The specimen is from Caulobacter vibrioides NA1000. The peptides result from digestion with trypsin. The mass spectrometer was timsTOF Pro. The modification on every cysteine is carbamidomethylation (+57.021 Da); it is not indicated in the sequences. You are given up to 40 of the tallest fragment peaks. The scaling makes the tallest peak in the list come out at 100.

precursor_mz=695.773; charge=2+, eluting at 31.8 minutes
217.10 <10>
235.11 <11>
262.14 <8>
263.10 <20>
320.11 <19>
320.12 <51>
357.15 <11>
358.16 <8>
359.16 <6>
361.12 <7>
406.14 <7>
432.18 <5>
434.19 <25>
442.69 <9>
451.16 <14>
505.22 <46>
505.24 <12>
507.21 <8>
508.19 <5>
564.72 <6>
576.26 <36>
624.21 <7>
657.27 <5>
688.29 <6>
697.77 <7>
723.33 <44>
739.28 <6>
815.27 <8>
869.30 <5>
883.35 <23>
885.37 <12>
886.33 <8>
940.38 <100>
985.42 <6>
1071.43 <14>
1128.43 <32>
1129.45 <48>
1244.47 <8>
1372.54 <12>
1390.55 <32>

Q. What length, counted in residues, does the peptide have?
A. Residues: 13.

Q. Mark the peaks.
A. 262.14 y2 | 434.19 y4 | 505.22 y5 | 576.26 y6 | 723.33 y7 | 883.35 y8 | 940.38 y9 | 1071.43 y10 | 1128.43 y11 | 564.72 y11^2 | 263.10 b2 | 320.12 b3 | 451.16 b4 | 508.19 b5 | 886.33 b8 | 359.16 y3-18 | 235.11 a2

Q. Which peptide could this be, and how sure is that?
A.
1. FDGMGCFAAGDDK | 99%

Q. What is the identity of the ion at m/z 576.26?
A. m/z 576.26, ion y6, the last 6 residues (AAGDDK), charge 1+.

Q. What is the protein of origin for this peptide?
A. dTDP-glucose 4,6-dehydratase (CCNA_01439, A0A0H3C7C2), residues 81 to 93.

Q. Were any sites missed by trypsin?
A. No missed sites.